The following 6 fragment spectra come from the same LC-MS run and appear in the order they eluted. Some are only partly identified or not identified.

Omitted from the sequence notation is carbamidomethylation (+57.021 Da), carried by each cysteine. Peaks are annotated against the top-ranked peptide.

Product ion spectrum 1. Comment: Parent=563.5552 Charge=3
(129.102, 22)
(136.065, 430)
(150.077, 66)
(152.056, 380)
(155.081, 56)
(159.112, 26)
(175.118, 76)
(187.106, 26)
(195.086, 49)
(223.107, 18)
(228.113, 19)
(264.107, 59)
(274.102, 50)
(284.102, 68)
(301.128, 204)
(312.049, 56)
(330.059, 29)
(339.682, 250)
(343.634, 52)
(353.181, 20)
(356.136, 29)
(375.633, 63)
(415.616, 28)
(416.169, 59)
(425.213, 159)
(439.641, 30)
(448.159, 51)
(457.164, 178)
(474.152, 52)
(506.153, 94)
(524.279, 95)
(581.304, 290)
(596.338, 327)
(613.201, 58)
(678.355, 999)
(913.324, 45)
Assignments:
int. PG 155.081
int. VS-CO 159.112
y1 175.118
int. VS 187.106
int. HG 195.086
b2 301.128
y6^2+ 339.682
b6-H3PO4^2+ 356.136
y3 425.213
b8-H3PO4^2+ 457.164
b8^2+ 506.153
y4 524.279
y5 581.304
y6 678.355
b8-H3PO4 913.324
ID: YHGHS[Phospho]M[Oxidation]SDPGVSYR
Confidence: 85%
Other candidates: YHGHSM[Oxidation]S[Phospho]DPGVSYR (10%)

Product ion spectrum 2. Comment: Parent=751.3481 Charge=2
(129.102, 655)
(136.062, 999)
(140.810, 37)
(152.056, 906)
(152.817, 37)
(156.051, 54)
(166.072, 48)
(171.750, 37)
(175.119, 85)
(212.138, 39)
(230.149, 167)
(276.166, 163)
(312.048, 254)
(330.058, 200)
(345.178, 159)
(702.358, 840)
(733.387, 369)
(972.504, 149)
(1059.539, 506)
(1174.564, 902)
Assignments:
y1 175.119
b2-H2O 212.138
b2 230.149
y2 276.166
b3 345.178
p-H3PO4^2+ 702.358
y6 733.387
y9-H3PO4 972.504
y10-H3PO4 1059.539
y11-H3PO4 1174.564
ID: TKDSGS[Phospho]ISLQETR
Confidence: 80%
Other candidates: TKDS[Phospho]GSISLQETR (15%)

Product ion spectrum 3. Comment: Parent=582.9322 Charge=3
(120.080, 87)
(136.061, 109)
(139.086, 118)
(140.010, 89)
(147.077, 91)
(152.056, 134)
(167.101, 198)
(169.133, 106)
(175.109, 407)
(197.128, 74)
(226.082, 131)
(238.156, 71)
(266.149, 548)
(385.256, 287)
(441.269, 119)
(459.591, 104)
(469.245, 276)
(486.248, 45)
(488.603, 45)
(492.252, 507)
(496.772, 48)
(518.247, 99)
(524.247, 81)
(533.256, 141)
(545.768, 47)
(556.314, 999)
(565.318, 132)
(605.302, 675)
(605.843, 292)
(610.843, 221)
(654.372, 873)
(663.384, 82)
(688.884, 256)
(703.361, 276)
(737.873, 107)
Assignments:
a2 147.077
int. PV-CO 169.133
int. PV 197.128
y3 385.256
y8-H3PO4^2+ 441.269
y12^3+ 469.245
y9-H2O^2+ 545.768
y10-H3PO4^2+ 556.314
y10^2+ 605.302
y11-H3PO4^2+ 605.843
y12-H3PO4^2+ 654.372
y12^2+ 703.361
y13-H3PO4^2+ 737.873
ID: SSS[Phospho]PVTELASRS[Phospho]PIR
Confidence: 65%
Other candidates: SSS[Phospho]PVTELAS[Phospho]RSPIR (15%); something unlisted (20%)

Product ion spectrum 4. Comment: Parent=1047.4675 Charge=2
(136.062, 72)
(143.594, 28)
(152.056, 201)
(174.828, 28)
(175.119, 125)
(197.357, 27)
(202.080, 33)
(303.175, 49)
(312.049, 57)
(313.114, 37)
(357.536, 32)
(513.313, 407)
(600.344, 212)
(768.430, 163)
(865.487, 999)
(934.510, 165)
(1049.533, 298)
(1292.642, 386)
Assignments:
y1 175.119
b2 202.080
y2 303.175
y4 513.313
y5 600.344
y7 768.430
y8 865.487
y9-H3PO4 934.510
y10-H3PO4 1049.533
y12-H3PO4 1292.642
ID: NSTGGTSVGWDS[Phospho]PPASPLQR
Confidence: 99%

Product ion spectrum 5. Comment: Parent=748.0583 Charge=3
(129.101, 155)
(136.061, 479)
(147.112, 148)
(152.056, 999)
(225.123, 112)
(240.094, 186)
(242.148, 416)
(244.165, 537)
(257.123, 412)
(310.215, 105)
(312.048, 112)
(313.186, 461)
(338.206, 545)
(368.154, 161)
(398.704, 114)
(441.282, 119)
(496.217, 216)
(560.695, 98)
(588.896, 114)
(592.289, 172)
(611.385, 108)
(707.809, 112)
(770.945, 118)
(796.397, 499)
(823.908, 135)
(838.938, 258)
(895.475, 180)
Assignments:
y1-H2O 129.101
y1 147.112
b2 225.123
int. LQ 242.148
y2 244.165
int. QQ 257.123
a3 310.215
y3-H3PO4 313.186
b3 338.206
y7^2+ 398.704
y4-H3PO4 441.282
y6-H3PO4 611.385
y7 796.397
y14-NH3^2+ 823.908
y8 895.475
ID: [Gln->pyro-Glu]-QLLLQQQQQQQVSGLKS[Phospho]PK
Confidence: 99%

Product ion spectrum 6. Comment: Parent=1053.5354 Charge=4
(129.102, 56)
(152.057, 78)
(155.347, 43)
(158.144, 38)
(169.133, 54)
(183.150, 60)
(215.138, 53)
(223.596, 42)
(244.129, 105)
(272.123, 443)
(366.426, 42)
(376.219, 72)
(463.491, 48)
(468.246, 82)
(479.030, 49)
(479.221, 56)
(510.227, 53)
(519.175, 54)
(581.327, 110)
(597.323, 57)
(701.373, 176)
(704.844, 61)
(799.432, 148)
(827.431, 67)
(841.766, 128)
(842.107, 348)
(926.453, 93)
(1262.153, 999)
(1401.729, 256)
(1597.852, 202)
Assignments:
y1-H2O 129.102
int. LT 215.138
a3 244.129
b3 272.123
y3 376.219
b5-H2O 468.246
b6-H2O 581.327
y12^2+ 701.373
y14^2+ 799.432
y23^3+ 841.766
y23^3+ M+1 842.107
y23^2+ 1262.153
y12 1401.729
y14 1597.852
ID: DGVLTLANNVT[Phospho]PAKDVPPLSETEATPVPIKDMEIAQTQK
Confidence: 50%
Other candidates: DGVLT[Phospho]LANNVTPAKDVPPLSETEATPVPIKDMEIAQTQK (10%); something unlisted (40%)

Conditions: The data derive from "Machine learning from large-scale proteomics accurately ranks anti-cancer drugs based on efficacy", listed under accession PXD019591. Sample species: Homo sapiens. Sample conditions: material: cancer cell line. Peptides were generated by digestion with trypsin. Note that the instrument was Q Exactive Plus.